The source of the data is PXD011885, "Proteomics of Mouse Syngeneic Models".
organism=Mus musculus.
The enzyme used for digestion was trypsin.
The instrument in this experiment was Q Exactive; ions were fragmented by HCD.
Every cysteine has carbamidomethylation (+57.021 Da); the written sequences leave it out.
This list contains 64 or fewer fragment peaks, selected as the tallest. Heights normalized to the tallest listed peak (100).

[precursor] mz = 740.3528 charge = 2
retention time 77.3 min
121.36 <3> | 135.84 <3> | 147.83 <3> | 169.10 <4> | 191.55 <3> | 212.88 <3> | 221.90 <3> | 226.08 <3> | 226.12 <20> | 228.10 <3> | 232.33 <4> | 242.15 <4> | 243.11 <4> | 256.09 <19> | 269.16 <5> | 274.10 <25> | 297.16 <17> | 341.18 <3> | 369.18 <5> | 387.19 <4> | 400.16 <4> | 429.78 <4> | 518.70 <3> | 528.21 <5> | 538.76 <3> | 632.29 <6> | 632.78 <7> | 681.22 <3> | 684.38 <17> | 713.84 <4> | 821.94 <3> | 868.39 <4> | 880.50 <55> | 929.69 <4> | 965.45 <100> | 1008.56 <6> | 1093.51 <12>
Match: DGTLQPGSAYWER
Estimated confidence: high, 90%
Elemental formula: C65H94N18O22
Calculated mass: 1478.6790 Da
Mass error: +8.1 ppm
Explained intensity: 51%
Backbone bonds with an ion: 4 of 12
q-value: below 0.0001
Peak assignments: 226.12 [int(QP)], 242.15 [int(LQ)], 256.09 [b3-H2O+], 274.10 [b3+], 369.18 [b4-H2O+], 387.19 [b4+], 868.39 [y7+], 965.45 [y8+], 1093.51 [y9+]